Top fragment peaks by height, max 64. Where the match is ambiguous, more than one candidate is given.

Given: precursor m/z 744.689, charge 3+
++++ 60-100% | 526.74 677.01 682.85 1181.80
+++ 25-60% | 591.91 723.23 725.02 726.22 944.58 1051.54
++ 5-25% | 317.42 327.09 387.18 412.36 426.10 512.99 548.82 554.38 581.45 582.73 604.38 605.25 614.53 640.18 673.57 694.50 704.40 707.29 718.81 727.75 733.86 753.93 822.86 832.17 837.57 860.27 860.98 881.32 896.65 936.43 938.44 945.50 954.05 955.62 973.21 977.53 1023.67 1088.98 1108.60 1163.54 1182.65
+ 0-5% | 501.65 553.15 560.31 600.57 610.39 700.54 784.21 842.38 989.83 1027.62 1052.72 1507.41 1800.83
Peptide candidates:
- GETGPAGRP(+15.99)GEVGPP(+15.99)GP(+15.99)P(+15.99)GPAGEK (possible, 50%)
- GETGPAGRP(+15.99)GEVGPP(+15.99)GP(+15.99)PGP(+15.99)AGEK (unlikely, 15%)
- GETGPAGRP(+15.99)GEVGPP(+15.99)GPP(+15.99)GP(+15.99)AGEK (unlikely, 15%)
- GETGPAGRP(+15.99)GEVGP(+15.99)PGP(+15.99)P(+15.99)GPAGEK (unlikely, 10%)
Too few site-determining ions to place the modification firmly.
Protein: Collagen alpha-1(I) chain (COL1A1, P02452); Neutral mass: 2231.045 Da
Fragment matches (best match):
- y8+, 784.21
- y11+, 1051.54
- y11++, 526.74
- y12+, 1108.60
- y13++, 604.38
- y16++, 753.93
- y17++, 832.17
- y18++, 860.27
- y20++, 944.58
- y21++, 973.21
- y22++, 1023.67
- y22+++, 682.85
- b8+, 726.22
- b13+, 1181.80
- b14++, 640.18
- b16++, 725.02
- y4-NH3+, 387.18
- y10-H2O+, 936.43
- y17-H2O++, 822.86
- b4-H2O+, 327.09
- b13-H2O+, 1163.54
- b6+ or b11++, 512.99
- b13-NH3++ or b13-H2O++, 582.73
- y11+ 13C, 1052.72
- b13+ 13C, 1182.65

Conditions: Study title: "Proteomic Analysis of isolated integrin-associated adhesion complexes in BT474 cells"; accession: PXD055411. Material from Homo sapiens was analysed. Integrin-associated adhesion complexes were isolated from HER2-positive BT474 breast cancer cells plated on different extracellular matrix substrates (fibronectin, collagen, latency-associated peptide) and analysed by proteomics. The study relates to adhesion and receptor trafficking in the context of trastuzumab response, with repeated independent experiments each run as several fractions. Recorded for this sample: strain: BT474; material: isolated integrin-associated adhesion complexes. Acquisition instrument: LTQ FT. Fragment masses are of low resolution, good to about 0.5 m/z.